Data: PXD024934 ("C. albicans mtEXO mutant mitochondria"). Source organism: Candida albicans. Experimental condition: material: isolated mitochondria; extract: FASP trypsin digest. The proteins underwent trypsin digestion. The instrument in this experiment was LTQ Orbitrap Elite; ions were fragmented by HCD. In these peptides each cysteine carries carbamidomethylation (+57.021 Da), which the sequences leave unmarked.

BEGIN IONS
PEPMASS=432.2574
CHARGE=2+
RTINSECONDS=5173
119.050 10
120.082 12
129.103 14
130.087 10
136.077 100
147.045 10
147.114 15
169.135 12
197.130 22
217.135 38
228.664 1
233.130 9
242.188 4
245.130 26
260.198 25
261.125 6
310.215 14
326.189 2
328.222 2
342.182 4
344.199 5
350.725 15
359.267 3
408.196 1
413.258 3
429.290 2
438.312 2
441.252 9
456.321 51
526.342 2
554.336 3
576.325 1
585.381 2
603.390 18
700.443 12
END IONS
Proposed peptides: {"YPFPVLK": "99%"}
Mods: none | Intensity explained: 93% | Backbone bonds with an ion: 6 of 6 | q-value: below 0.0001 | Taxon: Candida albicans
Peak labels:
120.082,imm. F
129.103,y1-H2O
130.087,y1-NH3
136.077,imm. Y
147.114,y1
169.135,internal-PV-CO
197.130,internal-PV
217.135,internal-PF-CO
228.664,y4²⁺
233.130,a2
242.188,y2-H2O
245.130,internal-PF
260.198,y2
261.125,b2
310.215,internal-PVL
342.182,internal-PFP
344.199,internal-FPV
350.725,y6²⁺
359.267,y3
408.196,b3
438.312,y4-H2O
441.252,internal-PFPV
456.321,y4
554.336,internal-PFPVL
603.390,y5
700.443,y6